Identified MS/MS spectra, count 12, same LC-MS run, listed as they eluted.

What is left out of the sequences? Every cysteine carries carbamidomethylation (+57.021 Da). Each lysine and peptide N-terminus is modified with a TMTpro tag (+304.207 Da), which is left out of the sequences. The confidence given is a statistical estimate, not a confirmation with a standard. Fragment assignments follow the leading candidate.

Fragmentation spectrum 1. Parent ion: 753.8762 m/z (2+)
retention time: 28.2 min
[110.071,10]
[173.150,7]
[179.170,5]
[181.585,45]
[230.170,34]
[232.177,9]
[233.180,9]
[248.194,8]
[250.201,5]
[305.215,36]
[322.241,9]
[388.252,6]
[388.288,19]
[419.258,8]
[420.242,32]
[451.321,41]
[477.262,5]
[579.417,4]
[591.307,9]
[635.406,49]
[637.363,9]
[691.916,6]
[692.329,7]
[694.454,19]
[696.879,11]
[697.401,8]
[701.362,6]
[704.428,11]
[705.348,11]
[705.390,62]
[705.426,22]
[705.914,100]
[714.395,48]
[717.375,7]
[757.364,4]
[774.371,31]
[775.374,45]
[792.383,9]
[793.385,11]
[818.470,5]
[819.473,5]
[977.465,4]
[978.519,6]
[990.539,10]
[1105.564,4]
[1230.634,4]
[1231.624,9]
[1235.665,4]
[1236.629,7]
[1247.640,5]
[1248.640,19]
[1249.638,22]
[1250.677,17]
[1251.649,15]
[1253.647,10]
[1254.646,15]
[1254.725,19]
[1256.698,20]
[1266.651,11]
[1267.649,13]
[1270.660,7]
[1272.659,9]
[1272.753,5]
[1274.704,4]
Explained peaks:
  451.321 y1
  635.406 y3
  420.242 b1
  477.262 b2
  591.307 b3
  705.348 b4
  704.428 y4-H3PO4
  818.470 y5-H3PO4
  774.371 b5-H3PO4
  305.215 tag ion
Likeliest peptide: DGNNS(ph)PSK 98%
Backbone bonds with an ion: 6 of 7
Protein's organism: Plasmodium falciparum

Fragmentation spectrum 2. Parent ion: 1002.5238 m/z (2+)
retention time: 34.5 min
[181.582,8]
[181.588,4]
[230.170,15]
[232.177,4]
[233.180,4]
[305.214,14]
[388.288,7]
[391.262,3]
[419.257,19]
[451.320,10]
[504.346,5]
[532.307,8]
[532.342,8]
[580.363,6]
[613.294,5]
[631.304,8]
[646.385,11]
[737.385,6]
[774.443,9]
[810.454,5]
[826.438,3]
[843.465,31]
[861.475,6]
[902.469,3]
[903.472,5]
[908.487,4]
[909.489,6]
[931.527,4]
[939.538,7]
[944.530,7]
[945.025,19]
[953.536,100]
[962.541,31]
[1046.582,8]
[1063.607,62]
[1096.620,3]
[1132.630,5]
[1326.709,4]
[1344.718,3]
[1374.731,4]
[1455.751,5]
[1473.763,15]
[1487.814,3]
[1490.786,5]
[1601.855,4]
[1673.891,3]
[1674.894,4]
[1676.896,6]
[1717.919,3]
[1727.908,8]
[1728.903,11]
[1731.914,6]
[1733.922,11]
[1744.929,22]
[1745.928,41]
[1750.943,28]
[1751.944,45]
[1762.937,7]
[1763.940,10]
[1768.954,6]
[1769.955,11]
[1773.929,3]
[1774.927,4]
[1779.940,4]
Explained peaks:
  451.320 y1
  580.363 y2
  810.454 y4
  1063.607 y6
  532.307 y6++
  419.257 b1
  532.342 b2
  646.385 b3
  774.443 b4
  1046.582 y6-NH3
  1132.630 y7-H3PO4
  1374.731 y9-H3PO4
  1487.814 y10-H3PO4
  843.465 b5-H3PO4
  1096.620 b7-H3PO4
  1326.709 b9-H3PO4
  1455.751 b10-H3PO4
  391.262 a1
  504.346 a2
  953.536 prec-H3PO4++
  613.294 int(PRTEE)
  305.214 tag ion
Likeliest peptide: NLNQS(ph)PRTEEK 99%
Backbone bonds with an ion: 8 of 10
Protein's organism: Plasmodium falciparum

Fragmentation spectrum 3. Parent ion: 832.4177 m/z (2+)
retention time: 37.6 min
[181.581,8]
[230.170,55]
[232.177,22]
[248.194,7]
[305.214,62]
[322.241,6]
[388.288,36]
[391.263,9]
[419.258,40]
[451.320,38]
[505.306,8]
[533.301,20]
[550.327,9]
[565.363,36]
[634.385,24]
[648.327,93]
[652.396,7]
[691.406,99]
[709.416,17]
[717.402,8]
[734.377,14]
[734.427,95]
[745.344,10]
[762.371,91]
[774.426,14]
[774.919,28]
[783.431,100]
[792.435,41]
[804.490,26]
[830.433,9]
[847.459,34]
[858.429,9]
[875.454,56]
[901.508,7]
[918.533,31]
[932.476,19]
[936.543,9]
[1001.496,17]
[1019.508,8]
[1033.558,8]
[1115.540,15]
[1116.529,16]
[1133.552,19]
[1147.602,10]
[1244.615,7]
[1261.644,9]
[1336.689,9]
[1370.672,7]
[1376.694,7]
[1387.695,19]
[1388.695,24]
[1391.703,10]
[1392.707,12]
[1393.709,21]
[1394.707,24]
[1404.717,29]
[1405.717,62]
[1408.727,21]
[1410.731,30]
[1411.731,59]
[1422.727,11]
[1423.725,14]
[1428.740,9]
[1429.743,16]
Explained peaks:
  451.320 y1
  565.363 y2
  419.258 b1
  533.301 b2
  648.327 b3
  762.371 b4
  875.454 b5
  932.476 b6
  634.385 y3-H3PO4
  691.406 y4-H3PO4
  804.490 y5-H3PO4
  918.533 y6-H3PO4
  1033.558 y7-H3PO4
  1147.602 y8-H3PO4
  745.344 b4-NH3
  858.429 b5-NH3
  1001.496 b7-H3PO4
  1115.540 b8-H3PO4
  391.263 a1
  505.306 a2
  734.377 a4
  847.459 a5
  783.431 prec-H3PO4++
  305.214 tag ion
Likeliest peptide: NNDNIGS(ph)NK 99%
Backbone bonds with an ion: 8 of 8
Protein's organism: Plasmodium falciparum

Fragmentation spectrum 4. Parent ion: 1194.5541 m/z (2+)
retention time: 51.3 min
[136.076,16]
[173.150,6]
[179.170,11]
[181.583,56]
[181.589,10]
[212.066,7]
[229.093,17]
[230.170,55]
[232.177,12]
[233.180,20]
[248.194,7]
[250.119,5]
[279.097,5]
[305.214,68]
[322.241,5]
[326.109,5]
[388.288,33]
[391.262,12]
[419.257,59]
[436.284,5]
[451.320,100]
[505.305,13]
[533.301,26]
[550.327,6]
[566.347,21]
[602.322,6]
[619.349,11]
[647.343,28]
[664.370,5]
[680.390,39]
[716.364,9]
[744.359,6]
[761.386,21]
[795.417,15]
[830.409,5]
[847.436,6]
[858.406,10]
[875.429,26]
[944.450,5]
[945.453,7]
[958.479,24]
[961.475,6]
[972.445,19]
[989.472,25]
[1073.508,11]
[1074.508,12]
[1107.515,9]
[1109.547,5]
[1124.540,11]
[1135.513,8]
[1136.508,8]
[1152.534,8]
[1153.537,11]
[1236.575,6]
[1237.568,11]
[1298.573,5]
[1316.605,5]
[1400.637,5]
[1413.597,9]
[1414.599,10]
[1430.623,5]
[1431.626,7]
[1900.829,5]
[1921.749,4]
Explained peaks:
  451.320 y1
  566.347 y2
  680.390 y3
  795.417 y4
  958.479 y5
  1073.508 y6
  1236.575 y7
  419.257 b1
  533.301 b2
  647.343 b3
  761.386 b4
  875.429 b5
  989.472 b6
  1152.534 b7
  1430.623 b9
  744.359 b4-NH3
  858.406 b5-NH3
  972.445 b6-NH3
  1135.513 b7-NH3
  1298.573 b8-NH3
  1413.597 b9-NH3
  391.262 a1
  505.305 a2
  619.349 a3
  847.436 a5
  961.475 a6
  1124.540 a7
  229.093 int(NN)
  279.097 int(YD)
  136.076 imm(Y)
  305.214 tag ion
  1074.508 y6 isotope
  1136.508 b7-NH3 isotope
  1153.537 b7 isotope
  1414.599 b9-NH3 isotope
  1431.626 b9 isotope
Likeliest peptide: NNNNNNYYDYDNDK 99%
Backbone bonds with an ion: 13 of 13
Protein's organism: Plasmodium falciparum

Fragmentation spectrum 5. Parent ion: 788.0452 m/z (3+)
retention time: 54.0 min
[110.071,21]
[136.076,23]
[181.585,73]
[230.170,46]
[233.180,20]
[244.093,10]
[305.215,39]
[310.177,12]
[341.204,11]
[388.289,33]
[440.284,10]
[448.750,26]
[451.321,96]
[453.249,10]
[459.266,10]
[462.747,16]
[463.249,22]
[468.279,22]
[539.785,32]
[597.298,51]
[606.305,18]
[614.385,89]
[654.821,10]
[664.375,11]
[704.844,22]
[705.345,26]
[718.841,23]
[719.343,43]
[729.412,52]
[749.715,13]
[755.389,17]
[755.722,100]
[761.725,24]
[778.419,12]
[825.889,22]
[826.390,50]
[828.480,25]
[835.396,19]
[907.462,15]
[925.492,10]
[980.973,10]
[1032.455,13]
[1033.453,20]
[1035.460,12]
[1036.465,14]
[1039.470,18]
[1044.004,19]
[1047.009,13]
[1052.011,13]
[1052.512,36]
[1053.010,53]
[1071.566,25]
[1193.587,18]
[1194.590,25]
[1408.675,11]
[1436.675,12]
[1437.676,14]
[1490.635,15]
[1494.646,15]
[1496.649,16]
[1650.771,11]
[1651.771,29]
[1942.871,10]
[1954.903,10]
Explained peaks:
  451.321 y1
  614.385 y2
  729.412 y3
  828.480 y4
  1071.566 y6
  468.279 b1
  341.204 b3++
  462.747 b5++
  664.375 b3-NH3
  778.419 b4-NH3
  907.462 b5-NH3
  539.785 b7-H3PO4++
  1193.587 b8-H3PO4
  597.298 b8-H3PO4++
  1436.675 b10-H3PO4
  718.841 b10-H3PO4++
  1650.771 b12-H3PO4
  825.889 b12-H3PO4++
  440.284 a1
  755.389 prec-H3PO4+++
  136.076 imm(Y)
  305.215 tag ion
  1194.590 b8-H3PO4 isotope
  1437.676 b10-H3PO4 isotope
Likeliest peptide: YGRNEAT(ph)DNEVDYK 99%
Backbone bonds with an ion: 8 of 13
Protein's organism: Plasmodium falciparum

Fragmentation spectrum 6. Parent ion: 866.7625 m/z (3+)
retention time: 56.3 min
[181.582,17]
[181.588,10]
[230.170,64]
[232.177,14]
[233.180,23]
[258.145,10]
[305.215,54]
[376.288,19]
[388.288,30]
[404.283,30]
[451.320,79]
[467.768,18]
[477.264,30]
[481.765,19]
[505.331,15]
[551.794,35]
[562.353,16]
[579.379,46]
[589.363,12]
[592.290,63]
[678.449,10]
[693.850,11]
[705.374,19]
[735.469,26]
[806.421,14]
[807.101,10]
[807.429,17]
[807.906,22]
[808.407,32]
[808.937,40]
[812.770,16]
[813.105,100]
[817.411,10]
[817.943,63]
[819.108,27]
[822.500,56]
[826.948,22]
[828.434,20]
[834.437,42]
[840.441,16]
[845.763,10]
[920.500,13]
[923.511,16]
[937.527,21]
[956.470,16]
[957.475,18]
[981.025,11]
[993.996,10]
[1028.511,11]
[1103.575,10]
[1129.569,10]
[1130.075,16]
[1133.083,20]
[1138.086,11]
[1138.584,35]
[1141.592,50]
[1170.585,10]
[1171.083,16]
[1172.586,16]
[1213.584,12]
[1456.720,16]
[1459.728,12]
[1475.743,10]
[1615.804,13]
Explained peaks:
  451.320 y1
  579.379 y2
  678.449 y3
  735.469 y4
  822.500 y5
  937.527 y6
  477.264 b2
  592.290 b3
  705.374 b4
  806.421 b5
  481.765 b6++
  562.353 y2-NH3
  920.500 y6-NH3
  551.794 b8-H3PO4++
  305.215 tag ion
Likeliest peptide: GDDITRAS(ph)M(ox)SNIDSGVQK 85%; alternatively GDDITRASM(ox)S(ph)NIDSGVQK 10%
Same sequence; the site is what is uncertain.
Backbone bonds with an ion: 11 of 17
Protein's organism: Plasmodium falciparum

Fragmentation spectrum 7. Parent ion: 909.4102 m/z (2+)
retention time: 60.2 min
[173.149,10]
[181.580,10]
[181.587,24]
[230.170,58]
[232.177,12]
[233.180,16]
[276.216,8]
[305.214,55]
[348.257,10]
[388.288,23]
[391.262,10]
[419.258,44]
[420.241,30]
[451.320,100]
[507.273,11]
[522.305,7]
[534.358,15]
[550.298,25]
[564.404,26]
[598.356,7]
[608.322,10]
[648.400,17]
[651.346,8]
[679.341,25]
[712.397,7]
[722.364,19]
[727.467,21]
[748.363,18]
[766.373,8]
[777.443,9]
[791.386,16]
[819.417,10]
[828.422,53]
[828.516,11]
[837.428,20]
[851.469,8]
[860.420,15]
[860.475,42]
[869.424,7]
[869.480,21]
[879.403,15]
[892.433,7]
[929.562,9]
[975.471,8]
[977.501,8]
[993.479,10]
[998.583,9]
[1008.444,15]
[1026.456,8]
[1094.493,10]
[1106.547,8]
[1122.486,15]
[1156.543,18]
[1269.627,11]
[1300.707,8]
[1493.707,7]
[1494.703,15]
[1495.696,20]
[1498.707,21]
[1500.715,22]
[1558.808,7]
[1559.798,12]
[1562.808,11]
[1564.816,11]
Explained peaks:
  451.320 y1
  598.356 y2
  712.397 y3
  419.258 b1
  550.298 b2
  679.341 b3
  534.358 y2-CH4SO
  648.400 y3-CH4SO
  777.443 y4-CH4SO
  748.363 b4-H3PO4
  879.403 b5-H3PO4
  1008.444 b6-H3PO4
  1122.486 b7-H3PO4
  391.262 a1
  522.305 a2
  651.346 a3
  860.420 prec-H3PO4++
  305.214 tag ion
Likeliest peptide: NMES(ph)MENM(ox)K 99%
Backbone bonds with an ion: 6 of 8
Protein's organism: Plasmodium falciparum

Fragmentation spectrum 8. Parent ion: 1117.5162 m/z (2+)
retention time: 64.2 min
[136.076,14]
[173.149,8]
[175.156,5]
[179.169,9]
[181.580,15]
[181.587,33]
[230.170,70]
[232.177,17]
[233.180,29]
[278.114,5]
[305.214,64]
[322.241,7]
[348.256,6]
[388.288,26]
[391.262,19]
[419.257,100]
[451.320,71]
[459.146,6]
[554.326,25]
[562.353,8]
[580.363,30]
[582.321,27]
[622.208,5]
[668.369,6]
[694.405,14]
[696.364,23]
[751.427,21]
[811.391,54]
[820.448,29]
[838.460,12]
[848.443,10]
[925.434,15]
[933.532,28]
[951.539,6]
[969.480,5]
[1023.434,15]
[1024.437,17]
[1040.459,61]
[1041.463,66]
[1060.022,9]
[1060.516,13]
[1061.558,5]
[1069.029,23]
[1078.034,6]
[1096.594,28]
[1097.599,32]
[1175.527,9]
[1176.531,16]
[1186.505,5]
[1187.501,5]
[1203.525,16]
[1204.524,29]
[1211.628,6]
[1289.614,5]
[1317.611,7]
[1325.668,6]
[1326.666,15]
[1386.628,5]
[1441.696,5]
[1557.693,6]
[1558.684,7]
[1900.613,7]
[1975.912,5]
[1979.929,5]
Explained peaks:
  451.320 y1
  580.363 y2
  694.405 y3
  751.427 y4
  419.257 b1
  582.321 b2
  696.364 b3
  811.391 b4
  925.434 b5
  1040.459 b6
  1203.525 b7
  562.353 y2-H2O
  820.448 y5-H3PO4
  933.532 y6-H3PO4
  1096.594 y7-H3PO4
  1211.628 y8-H3PO4
  1325.668 y9-H3PO4
  1023.434 b6-NH3
  1186.505 b7-NH3
  391.262 a1
  554.326 a2
  668.369 a3
  1175.527 a7
  278.114 int(YN)
  459.146 int(NDND)
  136.076 imm(Y)
  305.214 tag ion
  1024.437 b6-NH3 isotope
  1041.463 b6 isotope
  1097.599 y7-H3PO4 isotope
  1187.501 b7-NH3 isotope
Likeliest peptide: NYNDNDYIS(ph)GNEK 99%
Backbone bonds with an ion: 11 of 12
Protein's organism: Plasmodium falciparum

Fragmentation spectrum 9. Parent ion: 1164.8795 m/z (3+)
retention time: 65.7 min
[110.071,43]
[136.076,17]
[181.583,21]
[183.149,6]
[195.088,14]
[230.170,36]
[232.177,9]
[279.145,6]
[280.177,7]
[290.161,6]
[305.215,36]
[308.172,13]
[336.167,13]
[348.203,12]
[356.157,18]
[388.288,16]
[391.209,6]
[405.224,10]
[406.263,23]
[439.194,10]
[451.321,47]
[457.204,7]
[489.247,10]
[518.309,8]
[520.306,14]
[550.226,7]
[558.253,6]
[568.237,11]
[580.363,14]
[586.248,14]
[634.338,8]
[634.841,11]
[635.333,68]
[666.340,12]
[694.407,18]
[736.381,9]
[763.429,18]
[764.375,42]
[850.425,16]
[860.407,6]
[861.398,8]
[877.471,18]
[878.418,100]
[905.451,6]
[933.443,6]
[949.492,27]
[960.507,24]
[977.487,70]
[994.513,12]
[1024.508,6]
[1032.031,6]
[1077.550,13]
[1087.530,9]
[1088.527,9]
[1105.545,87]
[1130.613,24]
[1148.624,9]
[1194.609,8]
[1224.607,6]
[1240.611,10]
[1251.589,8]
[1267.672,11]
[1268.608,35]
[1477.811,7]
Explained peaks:
  451.321 y1
  580.363 y2
  694.407 y3
  861.398 y4
  406.263 b1
  520.306 b2
  635.333 b3
  764.375 b4
  878.418 b5
  977.487 b6
  1105.545 b7
  1268.608 b8
  763.429 y4-H3PO4
  877.471 y5-H3PO4
  1024.508 y6-H3PO4
  1194.609 y8-H3PO4
  666.340 y9-H3PO4++
  860.407 b5-H2O
  1087.530 b7-H2O
  1088.527 b7-NH3
  1251.589 b8-NH3
  736.381 a4
  850.425 a5
  949.492 a6
  1077.550 a7
  1240.611 a8
  195.088 int(HG)
  308.172 int(IHG)
  348.203 int(PIH)
  356.157 int(PSGN)
  405.224 int(PIHG)
  457.204 int(PSGNT)
  518.309 int(PIHGI)
  586.248 int(PSGNTE)
  110.071 imm(H)
  136.076 imm(Y)
  305.215 tag ion
Likeliest peptide: TNDENVQYPSGNTEPIHGIM(ox)NS(ph)NEK 99%
Backbone bonds with an ion: 12 of 24
Protein's organism: Plasmodium falciparum

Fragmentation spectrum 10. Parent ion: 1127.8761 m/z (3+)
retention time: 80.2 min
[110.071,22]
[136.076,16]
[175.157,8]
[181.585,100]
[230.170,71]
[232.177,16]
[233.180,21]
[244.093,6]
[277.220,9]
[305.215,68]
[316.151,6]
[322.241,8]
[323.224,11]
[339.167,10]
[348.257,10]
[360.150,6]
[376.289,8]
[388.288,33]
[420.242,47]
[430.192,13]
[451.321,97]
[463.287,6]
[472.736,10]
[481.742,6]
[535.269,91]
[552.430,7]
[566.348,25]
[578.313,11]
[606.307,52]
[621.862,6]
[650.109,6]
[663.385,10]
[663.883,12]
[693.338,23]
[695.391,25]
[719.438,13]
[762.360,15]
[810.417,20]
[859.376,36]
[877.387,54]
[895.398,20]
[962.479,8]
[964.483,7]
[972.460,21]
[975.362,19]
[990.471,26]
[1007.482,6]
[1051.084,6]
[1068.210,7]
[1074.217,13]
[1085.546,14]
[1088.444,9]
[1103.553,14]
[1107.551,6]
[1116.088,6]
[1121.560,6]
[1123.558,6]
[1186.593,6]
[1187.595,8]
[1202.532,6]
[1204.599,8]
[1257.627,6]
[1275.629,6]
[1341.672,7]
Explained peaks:
  451.321 y1
  566.348 y2
  695.391 y3
  810.417 y4
  621.862 y5++
  420.242 b1
  535.269 b2
  606.307 b3
  693.338 b4
  975.362 b6
  1088.444 b7
  762.360 b5-H3PO4
  877.387 b6-H3PO4
  990.471 b7-H3PO4
  1103.553 b8-H3PO4
  1204.599 b9-H3PO4
  578.313 a3
  305.215 tag ion
Likeliest peptide: DDASS(ph)DILTATTSTNDM(ox)KDEDK 98%
Backbone bonds with an ion: 11 of 21
Protein's organism: Plasmodium falciparum

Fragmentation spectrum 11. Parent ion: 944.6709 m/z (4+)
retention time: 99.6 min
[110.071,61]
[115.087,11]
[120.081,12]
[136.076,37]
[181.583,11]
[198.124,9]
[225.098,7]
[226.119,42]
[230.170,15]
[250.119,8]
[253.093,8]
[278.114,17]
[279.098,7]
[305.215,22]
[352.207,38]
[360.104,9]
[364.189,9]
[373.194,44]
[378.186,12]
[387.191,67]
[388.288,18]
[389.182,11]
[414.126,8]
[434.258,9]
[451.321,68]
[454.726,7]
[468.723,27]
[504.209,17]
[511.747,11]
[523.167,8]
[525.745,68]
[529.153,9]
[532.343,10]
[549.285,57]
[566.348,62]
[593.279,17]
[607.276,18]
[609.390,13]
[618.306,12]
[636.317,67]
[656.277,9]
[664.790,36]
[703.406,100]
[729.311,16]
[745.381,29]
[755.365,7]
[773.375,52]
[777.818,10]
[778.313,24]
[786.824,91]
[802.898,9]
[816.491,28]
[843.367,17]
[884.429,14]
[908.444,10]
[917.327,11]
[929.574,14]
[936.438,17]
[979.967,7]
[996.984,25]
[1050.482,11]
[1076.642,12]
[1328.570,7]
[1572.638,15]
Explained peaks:
  451.321 y1
  566.348 y2
  703.406 y3
  352.207 y3++
  816.491 y4
  929.574 y5
  1076.642 y6
  434.258 b1
  549.285 b2
  636.317 b3
  773.375 b4
  387.191 b4++
  936.438 b5
  468.723 b5++
  1050.482 b6
  525.745 b6++
  607.276 b7++
  1328.570 b8
  664.790 b8++
  729.311 b9++
  1572.638 b10
  786.824 b10++
  843.367 b11++
  745.381 y10-H3PO4++
  802.898 y11-H3PO4++
  884.429 y12-H3PO4++
  996.984 y14-H3PO4++
  618.306 b3-H2O
  755.365 b4-H2O
  378.186 b4-H2O++
  656.277 b8-NH3++
  777.818 b10-H2O++
  778.313 b10-NH3++
  908.444 a5
  198.124 int(PQ-CO)
  225.098 int(SH)
  226.119 int(PQ)
  250.119 int(YN-CO)
  253.093 int(HD)
  278.114 int(YN)
  279.098 int(YD)
  360.104 int(DED)
  389.182 int(PQY)
  504.209 int(PQYD)
  523.167 int(YDED)
  110.071 imm(H)
  120.081 imm(F)
  136.076 imm(Y)
  305.215 tag ion
Likeliest peptide: EDSHYNYDEDLPQYDS(ph)NDDFLIHDK 99%
Backbone bonds with an ion: 17 of 24
Protein's organism: Plasmodium falciparum

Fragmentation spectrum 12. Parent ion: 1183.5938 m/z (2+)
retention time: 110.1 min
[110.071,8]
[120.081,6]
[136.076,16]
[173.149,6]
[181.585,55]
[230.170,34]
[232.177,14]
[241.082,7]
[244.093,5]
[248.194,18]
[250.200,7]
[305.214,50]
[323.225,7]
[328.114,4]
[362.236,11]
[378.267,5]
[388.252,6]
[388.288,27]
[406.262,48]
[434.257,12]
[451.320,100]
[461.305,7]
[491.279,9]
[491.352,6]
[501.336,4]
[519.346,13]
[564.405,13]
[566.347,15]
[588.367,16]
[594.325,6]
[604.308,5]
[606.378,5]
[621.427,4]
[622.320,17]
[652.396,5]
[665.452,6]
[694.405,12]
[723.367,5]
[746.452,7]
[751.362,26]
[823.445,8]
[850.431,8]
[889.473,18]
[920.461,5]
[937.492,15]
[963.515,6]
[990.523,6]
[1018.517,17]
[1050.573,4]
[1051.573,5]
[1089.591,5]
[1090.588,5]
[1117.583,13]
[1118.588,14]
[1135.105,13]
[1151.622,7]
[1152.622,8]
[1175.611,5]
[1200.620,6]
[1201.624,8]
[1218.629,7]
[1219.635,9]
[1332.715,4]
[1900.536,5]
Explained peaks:
  451.320 y1
  566.347 y2
  694.405 y3
  823.445 y4
  937.492 y5
  1050.573 y6
  1151.622 y7
  406.262 b1
  519.346 b2
  920.461 y5-NH3
  501.336 b2-H2O
  588.367 b3-H3PO4
  889.473 b5-H3PO4
  1018.517 b6-H3PO4
  1117.583 b7-H3PO4
  1218.629 b8-H3PO4
  378.267 a1
  491.352 a2
  305.214 tag ion
  1051.573 y6 isotope
  1118.588 b7-H3PO4 isotope
  1152.622 y7 isotope
  1219.635 b8-H3PO4 isotope
Likeliest peptide: TIS(ph)WDEVTINEQDK 99%
Backbone bonds with an ion: 9 of 13
Protein's organism: Plasmodium falciparum

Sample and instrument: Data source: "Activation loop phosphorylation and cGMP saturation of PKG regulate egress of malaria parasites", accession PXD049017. Taxon: Plasmodium falciparum 3D7. Recorded for this sample: strain: 3D7; material: schizonts; treatment: compound 2 for 2 h then washout for 15 min; extract: phosphopeptides (SMOAC TiO2 and Fe-NTA), high pH reversed-phase fraction; tmt mix: PKG-GFP control, pkg T695A and pkg T695E lines (rapamycin treated), 3 biological x 2 technical replicates; fraction: 4. Digest: trypsin. For these measurements the instrument was Orbitrap Eclipse and fragmentation was done by HCD.